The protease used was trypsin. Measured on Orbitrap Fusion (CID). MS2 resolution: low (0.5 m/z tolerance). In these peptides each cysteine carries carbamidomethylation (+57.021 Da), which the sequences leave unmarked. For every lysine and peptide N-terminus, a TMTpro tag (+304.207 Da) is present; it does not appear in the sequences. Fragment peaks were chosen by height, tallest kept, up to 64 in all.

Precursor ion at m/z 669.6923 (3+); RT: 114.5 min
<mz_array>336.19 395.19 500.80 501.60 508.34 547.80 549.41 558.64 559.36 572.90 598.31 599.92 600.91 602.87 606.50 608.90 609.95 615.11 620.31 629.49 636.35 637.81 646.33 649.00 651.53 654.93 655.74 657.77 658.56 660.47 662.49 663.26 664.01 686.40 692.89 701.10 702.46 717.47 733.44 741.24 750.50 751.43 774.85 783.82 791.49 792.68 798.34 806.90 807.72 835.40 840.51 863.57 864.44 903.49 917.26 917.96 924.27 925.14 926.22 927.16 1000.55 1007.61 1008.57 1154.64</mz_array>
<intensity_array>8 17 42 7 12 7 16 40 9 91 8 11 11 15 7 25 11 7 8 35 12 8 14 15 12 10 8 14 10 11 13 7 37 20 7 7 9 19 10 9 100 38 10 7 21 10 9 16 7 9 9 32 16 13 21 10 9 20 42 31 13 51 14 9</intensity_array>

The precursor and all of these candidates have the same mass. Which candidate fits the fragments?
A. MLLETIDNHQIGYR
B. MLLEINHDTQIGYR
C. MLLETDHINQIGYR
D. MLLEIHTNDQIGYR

Option C, MLLETDHINQIGYR. Ion matches (b and y): 14 for A, 12 for B, 19 for C and 13 for D.

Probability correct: 0.99
Peak assignments: 750.50 [y6 or b10++]; 572.90 [b7++]; 1007.61 [b6]; 500.80 [y8++]; 558.64 [y9++]; 664.01 [precursor-H2O+++]; 629.49 [b8++]; 863.57 [y7]; 608.90 [y10++]; 917.26 [b13++]; 791.49 [b4]; 686.40 [b9++]; 395.19 [y3]; 864.44 [y7 isotope]; 549.41 [b2]; 1008.57 [b6 isotope]; 1000.55 [y8]; 662.49 [b3]; 636.35 [y5]; 508.34 [y4]; 792.68 [b4 isotope]; 733.44 [y6-NH3]; 620.31 [b8-H2O++]